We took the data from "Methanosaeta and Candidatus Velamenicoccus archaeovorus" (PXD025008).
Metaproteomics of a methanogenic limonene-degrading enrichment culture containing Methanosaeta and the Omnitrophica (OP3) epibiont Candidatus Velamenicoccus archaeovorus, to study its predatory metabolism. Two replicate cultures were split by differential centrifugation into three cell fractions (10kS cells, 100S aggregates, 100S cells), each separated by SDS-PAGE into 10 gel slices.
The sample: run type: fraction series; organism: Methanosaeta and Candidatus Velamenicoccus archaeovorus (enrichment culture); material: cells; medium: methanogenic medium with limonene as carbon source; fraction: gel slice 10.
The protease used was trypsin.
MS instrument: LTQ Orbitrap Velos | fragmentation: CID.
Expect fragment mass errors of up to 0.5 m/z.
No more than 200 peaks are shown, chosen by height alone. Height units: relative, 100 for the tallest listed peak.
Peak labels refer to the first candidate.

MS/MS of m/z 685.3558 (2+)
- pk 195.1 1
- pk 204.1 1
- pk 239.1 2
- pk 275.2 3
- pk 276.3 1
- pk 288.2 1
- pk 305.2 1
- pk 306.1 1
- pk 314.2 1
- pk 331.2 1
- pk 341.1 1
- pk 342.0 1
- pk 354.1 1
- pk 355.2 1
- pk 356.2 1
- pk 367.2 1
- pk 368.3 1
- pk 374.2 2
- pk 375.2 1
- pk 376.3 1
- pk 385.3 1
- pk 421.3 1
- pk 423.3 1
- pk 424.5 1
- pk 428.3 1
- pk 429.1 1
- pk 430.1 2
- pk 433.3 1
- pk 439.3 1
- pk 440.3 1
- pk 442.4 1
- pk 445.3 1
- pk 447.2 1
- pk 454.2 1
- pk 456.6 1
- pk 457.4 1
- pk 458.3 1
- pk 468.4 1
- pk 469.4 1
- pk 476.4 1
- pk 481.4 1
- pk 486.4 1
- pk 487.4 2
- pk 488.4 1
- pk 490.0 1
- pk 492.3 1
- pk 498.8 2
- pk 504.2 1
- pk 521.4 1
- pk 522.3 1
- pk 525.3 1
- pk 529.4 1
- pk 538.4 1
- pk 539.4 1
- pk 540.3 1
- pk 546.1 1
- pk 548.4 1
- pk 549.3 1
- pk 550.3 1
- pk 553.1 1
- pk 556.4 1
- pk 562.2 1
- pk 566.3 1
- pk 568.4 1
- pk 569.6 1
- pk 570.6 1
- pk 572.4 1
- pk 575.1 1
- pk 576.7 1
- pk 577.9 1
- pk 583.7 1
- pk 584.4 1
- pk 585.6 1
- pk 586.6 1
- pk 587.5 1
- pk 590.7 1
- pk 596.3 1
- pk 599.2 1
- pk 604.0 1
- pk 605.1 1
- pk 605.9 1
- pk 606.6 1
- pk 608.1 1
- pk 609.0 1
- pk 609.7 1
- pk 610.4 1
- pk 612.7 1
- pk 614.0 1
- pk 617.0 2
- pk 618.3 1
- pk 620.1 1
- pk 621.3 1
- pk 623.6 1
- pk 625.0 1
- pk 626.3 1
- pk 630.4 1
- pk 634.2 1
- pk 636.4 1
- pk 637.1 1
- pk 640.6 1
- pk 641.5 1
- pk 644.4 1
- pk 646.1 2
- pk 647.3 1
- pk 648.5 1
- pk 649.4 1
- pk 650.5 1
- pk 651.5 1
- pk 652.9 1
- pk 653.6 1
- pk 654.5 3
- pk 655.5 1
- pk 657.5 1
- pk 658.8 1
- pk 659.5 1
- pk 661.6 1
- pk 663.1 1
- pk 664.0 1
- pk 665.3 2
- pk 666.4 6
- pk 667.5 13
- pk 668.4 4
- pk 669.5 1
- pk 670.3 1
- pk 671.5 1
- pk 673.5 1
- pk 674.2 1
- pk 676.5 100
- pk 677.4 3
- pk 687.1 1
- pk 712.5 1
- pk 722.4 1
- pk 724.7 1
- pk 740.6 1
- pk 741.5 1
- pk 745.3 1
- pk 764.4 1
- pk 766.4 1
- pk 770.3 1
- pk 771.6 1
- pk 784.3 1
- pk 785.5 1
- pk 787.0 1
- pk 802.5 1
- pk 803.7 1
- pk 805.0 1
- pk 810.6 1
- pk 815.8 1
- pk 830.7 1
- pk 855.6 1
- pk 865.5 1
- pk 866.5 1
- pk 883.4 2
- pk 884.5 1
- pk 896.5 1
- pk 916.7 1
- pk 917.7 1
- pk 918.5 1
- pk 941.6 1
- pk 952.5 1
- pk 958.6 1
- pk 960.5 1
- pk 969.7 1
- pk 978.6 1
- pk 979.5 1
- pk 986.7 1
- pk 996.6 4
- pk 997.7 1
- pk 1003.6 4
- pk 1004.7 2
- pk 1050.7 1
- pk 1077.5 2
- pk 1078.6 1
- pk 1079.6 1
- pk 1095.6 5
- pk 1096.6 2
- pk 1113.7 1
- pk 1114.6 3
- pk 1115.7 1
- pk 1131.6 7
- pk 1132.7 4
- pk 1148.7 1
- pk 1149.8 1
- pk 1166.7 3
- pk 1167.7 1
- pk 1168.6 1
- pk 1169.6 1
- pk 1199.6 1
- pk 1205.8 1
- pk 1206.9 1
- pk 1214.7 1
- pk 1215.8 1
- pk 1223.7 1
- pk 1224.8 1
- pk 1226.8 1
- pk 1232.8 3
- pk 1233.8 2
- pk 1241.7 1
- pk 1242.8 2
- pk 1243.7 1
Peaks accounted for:
m/z 275.2: y3 +AGK
m/z 487.4: y5 +LV
m/z 1003.6: y10
m/z 1131.6: y11 +Q
m/z 1232.8: y12 +T
m/z 239.1: b2 +HT
m/z 883.4: b8
m/z 996.6: b9 +L
m/z 498.8: b9(2+)
m/z 1095.6: b10 +V
m/z 1166.7: b11 +A
m/z 1114.6: y11-NH3
m/z 665.3: b6-H2O
m/z 666.4: b6-NH3
m/z 676.5: parent-H2O(2+)
m/z 488.4: y5 iso1
m/z 884.5: b8 iso1
m/z 997.7: b9 iso1
m/z 1004.7: y10 iso1
m/z 1096.6: b10 iso1
m/z 1115.7: y11-NH3 iso1
m/z 1132.7: y11 iso1
m/z 1167.7: b11 iso1
m/z 1233.8: y12 iso1
Best candidate: HTQSNDTVLVAGK - 99%
Modified residues: none | Chemical formula: C57H96N18O21 | Explained intensity: 63% | Bonds covered: 7 of 12 | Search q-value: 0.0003 | Residues the ladder does not order: S4-V8, G12-K13